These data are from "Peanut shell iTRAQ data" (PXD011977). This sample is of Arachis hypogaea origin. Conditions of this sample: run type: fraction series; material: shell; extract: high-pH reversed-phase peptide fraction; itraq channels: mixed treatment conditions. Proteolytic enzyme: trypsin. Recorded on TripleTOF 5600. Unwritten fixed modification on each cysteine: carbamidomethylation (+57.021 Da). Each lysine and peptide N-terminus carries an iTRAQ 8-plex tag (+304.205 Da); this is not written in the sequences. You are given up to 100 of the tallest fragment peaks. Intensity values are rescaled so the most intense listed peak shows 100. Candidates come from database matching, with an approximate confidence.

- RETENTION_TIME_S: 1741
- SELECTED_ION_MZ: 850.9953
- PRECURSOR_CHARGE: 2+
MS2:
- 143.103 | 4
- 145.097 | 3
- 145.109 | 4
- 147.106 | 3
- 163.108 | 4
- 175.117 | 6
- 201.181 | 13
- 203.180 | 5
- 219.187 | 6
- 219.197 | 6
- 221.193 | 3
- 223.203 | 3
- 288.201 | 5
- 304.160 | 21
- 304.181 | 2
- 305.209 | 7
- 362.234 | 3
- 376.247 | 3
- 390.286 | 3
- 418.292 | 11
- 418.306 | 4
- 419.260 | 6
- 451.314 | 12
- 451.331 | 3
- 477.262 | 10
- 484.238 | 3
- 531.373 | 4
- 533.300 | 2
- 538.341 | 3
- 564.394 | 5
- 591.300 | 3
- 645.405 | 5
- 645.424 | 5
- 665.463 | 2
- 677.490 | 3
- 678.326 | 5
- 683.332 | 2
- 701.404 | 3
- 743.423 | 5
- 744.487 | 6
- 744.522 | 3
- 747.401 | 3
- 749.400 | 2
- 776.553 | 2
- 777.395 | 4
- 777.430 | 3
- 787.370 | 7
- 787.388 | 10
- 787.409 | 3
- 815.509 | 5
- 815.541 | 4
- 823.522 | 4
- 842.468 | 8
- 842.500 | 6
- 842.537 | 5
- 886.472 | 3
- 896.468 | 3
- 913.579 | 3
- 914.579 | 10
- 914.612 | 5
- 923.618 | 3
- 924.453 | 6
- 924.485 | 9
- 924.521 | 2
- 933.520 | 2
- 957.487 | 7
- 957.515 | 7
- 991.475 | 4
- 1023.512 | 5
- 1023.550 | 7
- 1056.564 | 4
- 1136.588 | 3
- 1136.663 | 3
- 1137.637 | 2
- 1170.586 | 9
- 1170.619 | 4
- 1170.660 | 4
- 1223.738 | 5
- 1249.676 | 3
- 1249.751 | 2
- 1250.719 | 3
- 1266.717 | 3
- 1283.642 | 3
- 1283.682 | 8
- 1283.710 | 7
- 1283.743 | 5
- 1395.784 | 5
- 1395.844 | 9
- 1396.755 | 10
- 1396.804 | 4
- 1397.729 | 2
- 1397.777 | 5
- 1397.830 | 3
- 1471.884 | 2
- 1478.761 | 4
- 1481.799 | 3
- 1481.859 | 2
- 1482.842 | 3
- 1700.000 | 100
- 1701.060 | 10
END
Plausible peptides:
#1 LINVAVPGTIDER (99%)
Modified residues: only the fixed ones; Mass error: -0.9 ppm; Bonds covered: 8 of 12; Residues whose order the peaks leave open: P7-D11
Peaks accounted for: 175.12 (y_1), 304.16 (y_2), 305.21 (tag ion), 418.29 (b_1), 531.37 (b_2), 645.42 (b_3), 744.49 (b_4), 787.39 (y_7), 815.54 (b_5), 842.47 (precursor-NH3(2+)), 886.47 (y_8), 914.61 (b_6), 957.49 (y_9), 1056.56 (y_10), 1170.62 (y_11), 1283.68 (y_12), 1397.83 (b_11)